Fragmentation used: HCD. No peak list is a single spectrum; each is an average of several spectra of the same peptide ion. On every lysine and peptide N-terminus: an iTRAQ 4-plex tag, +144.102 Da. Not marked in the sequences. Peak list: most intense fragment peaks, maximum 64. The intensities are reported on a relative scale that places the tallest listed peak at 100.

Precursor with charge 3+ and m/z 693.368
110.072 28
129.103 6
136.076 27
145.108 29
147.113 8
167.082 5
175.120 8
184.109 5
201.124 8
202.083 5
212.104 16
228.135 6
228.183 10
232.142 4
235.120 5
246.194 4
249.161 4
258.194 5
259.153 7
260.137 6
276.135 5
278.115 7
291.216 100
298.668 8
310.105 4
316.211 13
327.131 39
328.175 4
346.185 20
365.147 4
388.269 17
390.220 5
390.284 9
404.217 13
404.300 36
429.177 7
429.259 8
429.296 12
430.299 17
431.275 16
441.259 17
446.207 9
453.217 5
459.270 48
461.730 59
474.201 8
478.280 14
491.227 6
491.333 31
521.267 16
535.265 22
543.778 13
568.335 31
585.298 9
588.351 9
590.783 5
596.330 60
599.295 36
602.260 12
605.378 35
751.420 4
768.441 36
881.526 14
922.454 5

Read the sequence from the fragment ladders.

For the precursor at m/z 693.368 in charge state 3+, the neutral mass is 2077.082 Da.

Series: y; read from: C-terminus; start: water plus a proton (19.018):
y1 291.216: +272.198 = K(+144.10)
y2 404.300: +113.084 = L/I
y3 491.333: +87.033 = S
y4 605.378: +114.045 = N
y5 768.441: +163.063 = Y
y6 881.526: +113.085 = L/I
Subtracting the last y ion from MH+: 1196.56 = a gap (residues unknown)

The b-ion series, read from the N-terminus, with a start of 1.007 (one proton):
b1 259.153: +258.146 = N with the terminal +144.10
b2 346.185: +87.032 = S
b3 459.270: +113.085 = L/I
b4 596.330: +137.060 = H
b(n) 922.454: +326.124 = tentatively Y + Y

Given the precursor mass, the b ion at 922.454 and the y ion at 881.526 break bonds that are 275.12 apart: a mass that would fit F + Q

Combined: NSLH[326.124 Da][275.12 Da]LYNSLK. These steps give only the mass of each gap. Leu and Ile weigh the same, so both are written L.

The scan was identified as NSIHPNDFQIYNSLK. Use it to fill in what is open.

PND accounts for the 326.124 gap (calc. 326.123).
FQ accounts for the 275.12 gap (calc. 275.127).
The peptide's calculated mass is 2077.084 Da.

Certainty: confident
Marked peaks: 110.072 immonium H; 136.076 immonium Y; 145.108 whole tag; 184.109 internal PN-CO; 201.124 internal SI; 202.083 internal NS; 212.104 internal PN; 235.120 internal HP; 259.153 b1; 276.135 internal FQ; 278.115 internal YN; 291.216 y1; 298.668 b4++; 327.131 internal PND; 328.175 b2-H2O; 346.185 b2; 365.147 internal YNS; 404.217 b6++; 404.300 y2; 431.275 a3; 453.217 b7-NH3++; 459.270 b3; 461.730 b7++; 474.201 internal PNDF; 491.333 y3; 535.265 b8++; 568.335 a4; 588.351 y4-NH3; 590.783 b9-NH3++; 596.330 b4; 599.295 b9++; 602.260 internal PNDFQ; 605.378 y4; 751.420 y5-NH3; 768.441 y5; 881.526 y6; 922.454 b7